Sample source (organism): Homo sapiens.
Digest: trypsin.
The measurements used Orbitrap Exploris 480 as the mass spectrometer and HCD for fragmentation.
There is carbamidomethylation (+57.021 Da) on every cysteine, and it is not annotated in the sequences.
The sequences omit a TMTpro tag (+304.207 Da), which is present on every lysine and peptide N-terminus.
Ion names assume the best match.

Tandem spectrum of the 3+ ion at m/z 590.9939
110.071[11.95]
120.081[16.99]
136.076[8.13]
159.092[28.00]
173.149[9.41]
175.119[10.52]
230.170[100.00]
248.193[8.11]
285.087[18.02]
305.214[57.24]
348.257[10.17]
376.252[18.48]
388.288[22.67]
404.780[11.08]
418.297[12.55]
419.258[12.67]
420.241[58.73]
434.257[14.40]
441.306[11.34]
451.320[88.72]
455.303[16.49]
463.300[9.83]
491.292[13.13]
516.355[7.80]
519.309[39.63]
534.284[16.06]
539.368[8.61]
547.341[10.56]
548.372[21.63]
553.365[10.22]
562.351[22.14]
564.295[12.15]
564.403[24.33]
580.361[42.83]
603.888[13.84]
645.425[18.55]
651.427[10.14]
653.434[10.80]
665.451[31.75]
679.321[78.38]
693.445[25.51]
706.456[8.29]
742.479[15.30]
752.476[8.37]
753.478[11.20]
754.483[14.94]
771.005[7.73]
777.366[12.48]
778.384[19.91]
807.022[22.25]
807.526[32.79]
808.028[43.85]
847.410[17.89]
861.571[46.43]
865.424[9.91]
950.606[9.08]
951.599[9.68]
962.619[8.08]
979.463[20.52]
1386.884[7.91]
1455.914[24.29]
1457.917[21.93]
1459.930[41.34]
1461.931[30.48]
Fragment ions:
451.320 y1
580.361 y2
693.445 y3
420.241 b1
564.295 b3
679.321 b4
778.384 b5
865.424 b6
979.463 b7
562.351 y2-H2O
847.410 b6-H2O
305.214 whole tag
Likeliest peptide: DSGDVSNVIEK (prob. 99%)
Elemental formula: C63[13C]14H129N15[15N]4O27
Monoisotopic mass: 1769.9656 Da
Matched intensity: 32%
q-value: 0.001
Species: Homo sapiens
Residues the ladder does not order: S2-G3